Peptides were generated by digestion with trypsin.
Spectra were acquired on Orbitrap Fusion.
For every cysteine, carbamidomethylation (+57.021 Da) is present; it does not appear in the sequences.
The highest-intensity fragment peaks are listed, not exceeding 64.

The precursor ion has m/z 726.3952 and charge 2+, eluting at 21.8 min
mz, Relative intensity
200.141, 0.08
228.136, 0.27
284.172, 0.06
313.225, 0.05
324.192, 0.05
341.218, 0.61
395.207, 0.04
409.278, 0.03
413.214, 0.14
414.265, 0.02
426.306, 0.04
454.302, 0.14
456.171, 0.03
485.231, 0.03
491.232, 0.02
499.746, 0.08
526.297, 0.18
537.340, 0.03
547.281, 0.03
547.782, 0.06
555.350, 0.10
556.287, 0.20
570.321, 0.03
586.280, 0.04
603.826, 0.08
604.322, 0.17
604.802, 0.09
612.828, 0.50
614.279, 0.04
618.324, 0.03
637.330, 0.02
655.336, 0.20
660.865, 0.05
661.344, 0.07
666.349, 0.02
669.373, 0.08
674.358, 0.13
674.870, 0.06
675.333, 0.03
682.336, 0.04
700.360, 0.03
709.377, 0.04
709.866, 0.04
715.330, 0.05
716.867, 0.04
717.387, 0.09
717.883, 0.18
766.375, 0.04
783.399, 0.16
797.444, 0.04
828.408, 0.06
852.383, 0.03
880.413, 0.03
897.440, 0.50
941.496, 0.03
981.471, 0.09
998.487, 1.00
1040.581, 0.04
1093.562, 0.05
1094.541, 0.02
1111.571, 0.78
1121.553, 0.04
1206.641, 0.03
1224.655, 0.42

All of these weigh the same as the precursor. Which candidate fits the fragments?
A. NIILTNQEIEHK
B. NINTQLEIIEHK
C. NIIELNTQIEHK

Best fit: A

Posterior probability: 0.99
Assignments:
a2+	200.141
b2+	228.136
y2+	284.172
a3+	313.225
b3-NH3+	324.192
b3+	341.218
y3-H2O+	395.207
y3+	413.214
a4+	426.306
b4+	454.302
int(NQEI)	485.231
y8-NH3++	491.232
y8++	499.746
y4+	526.297
b5-H2O+	537.340
y9-H2O++	547.281
y9-NH3++	547.782
b5+	555.350
y9++	556.287
y10-H2O++	603.826
y10-NH3++	604.322
y10++	612.828
y5-H2O+	637.330
y5+	655.336
y11-NH3++	660.865
y11++	669.373
p-H2O++	717.387
p-NH3++	717.883
y6-NH3+	766.375
y6+	783.399
b7+	797.444
y7-NH3+	880.413
y7+	897.440
y8-NH3+	981.471
y8+	998.487
y9-H2O+	1093.562
y9-NH3+	1094.541
y9+	1111.571
y10-H2O+	1206.641
y10+	1224.655